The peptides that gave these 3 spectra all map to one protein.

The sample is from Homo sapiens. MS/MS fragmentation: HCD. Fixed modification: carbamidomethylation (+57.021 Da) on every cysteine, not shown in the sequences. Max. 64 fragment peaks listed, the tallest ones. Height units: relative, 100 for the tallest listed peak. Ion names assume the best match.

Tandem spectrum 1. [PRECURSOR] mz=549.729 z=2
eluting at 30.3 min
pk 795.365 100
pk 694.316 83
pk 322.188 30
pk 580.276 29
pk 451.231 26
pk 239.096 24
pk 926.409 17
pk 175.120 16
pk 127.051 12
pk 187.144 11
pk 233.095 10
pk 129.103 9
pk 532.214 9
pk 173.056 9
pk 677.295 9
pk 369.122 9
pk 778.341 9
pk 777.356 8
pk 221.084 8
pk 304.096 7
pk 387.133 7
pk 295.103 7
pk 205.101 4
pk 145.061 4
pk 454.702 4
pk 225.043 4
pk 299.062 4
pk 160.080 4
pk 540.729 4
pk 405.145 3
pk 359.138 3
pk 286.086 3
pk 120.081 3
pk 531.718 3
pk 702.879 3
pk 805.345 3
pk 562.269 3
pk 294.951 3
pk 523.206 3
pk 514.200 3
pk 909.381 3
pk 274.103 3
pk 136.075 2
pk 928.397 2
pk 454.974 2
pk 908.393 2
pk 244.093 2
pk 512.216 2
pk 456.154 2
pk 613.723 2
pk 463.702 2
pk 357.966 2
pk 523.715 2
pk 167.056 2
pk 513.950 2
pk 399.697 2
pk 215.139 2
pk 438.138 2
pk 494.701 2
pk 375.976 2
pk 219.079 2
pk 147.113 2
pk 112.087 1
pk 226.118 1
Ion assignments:
mz,ion
795.365,y6
694.316,y5
322.188,y2
580.276,y4
451.231,y3
926.409,y7
175.120,y1
233.095,int(MT)
173.056,b2
677.295,y5-17
778.341,y6-17
777.356,y6-18
304.096,b3
387.133,b4-18
205.101,int(MT-28)
145.061,a2
454.702,y7-18(2+)
540.729,precursor-18(2+)
405.145,b4
286.086,b3-18
120.081,F immonium
562.269,y4-18
909.381,y7-17
908.393,y7-18
244.093,int(NE)
512.216,y8-18(2+)
463.702,y7(2+)
112.087,R-17 immonium
Putative peptide: GDMTNEEFR 0.99

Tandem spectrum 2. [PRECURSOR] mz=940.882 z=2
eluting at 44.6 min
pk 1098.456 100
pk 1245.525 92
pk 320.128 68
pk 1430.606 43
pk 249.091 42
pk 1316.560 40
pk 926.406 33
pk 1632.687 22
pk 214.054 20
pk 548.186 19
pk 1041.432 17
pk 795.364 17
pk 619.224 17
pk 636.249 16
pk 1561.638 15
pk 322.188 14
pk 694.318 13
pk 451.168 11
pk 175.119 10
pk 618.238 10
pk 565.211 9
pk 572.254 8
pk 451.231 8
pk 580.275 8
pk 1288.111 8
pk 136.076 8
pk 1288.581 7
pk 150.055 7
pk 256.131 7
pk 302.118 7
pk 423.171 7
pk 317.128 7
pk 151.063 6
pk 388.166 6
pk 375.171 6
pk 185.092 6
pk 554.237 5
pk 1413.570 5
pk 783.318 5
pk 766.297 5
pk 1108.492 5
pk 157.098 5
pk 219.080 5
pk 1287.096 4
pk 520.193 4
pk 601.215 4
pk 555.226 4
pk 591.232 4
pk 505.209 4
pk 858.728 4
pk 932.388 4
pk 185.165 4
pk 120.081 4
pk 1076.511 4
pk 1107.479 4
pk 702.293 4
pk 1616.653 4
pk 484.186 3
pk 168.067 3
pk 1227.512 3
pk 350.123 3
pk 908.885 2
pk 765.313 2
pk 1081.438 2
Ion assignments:
mz,ion
1098.456,y9
1245.525,y10
320.128,b3
1430.606,y12
249.091,b2
1316.560,y11
926.406,y7
1632.687,y14
548.186,b5-17
1041.432,y8
795.364,y6
619.224,b6-17
636.249,b6
1561.638,y13
322.188,y2
694.318,y5
451.168,b4
175.119,y1
618.238,b6-18
565.211,b5
572.254,b6-64
451.231,y3
580.275,y4
256.131,b3-64
302.118,b3-18
423.171,a4
317.128,int(AMN)
388.166,int(AMNA)
185.092,b2-64
1413.570,y12-17
783.318,b7
766.297,b7-17
219.080,int(M(ox)A)
120.081,F immonium
1227.512,y10-18
350.123,int(M(ox)AM)
908.885,precursor-64(2+)
765.313,b7-18
1081.438,y9-17
Putative peptide: TM(ox)AMNAFGDMTNEEFR 0.99

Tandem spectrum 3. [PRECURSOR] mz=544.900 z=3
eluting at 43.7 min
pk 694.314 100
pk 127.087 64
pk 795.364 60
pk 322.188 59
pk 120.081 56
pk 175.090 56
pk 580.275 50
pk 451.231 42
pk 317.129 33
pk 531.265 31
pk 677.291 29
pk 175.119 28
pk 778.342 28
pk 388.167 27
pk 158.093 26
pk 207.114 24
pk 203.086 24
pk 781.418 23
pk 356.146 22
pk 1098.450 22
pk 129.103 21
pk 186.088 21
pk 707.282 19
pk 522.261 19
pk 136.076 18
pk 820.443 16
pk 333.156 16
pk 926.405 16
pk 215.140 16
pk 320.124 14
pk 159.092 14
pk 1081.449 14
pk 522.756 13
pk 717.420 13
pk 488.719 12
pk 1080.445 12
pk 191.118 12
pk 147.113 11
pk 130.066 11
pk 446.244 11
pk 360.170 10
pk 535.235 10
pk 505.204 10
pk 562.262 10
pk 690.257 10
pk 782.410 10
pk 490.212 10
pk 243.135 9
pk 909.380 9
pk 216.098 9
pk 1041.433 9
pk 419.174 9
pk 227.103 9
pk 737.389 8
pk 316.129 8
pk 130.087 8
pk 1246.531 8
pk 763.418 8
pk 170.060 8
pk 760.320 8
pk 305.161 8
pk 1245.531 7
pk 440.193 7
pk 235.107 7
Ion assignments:
mz,ion
694.314,y5
795.364,y6
322.188,y2
120.081,F immonium
175.090,a2
580.275,y4
451.231,y3
317.129,b3
677.291,y5-17
175.119,y1
778.342,y6-17
388.167,b4
158.093,y1-17
203.086,b2
1098.450,y9
186.088,int(NA)
707.282,b7
333.156,int(NAF)
926.405,y7
320.124,int(FGD)
1081.449,y9-18 13C
1080.445,y9-18
360.170,a4
535.235,b5
562.262,y4-18
690.257,b7-17
909.380,y7-17
216.098,int(TN)
1041.433,y8
1246.531,y10 13C
305.161,y2-17
1245.531,y10
Putative peptide: AMNAFGDMTNEEFR 0.90

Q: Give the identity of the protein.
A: Cathepsin L2 (CTSV, O60911).

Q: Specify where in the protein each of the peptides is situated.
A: TMAMNAFGDMTNEEFR (74-89), AMNAFGDMTNEEFR (76-89), GDMTNEEFR (81-89).

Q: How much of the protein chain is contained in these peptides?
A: Of the 334 residues in the protein, the peptides cover 16, or 5%.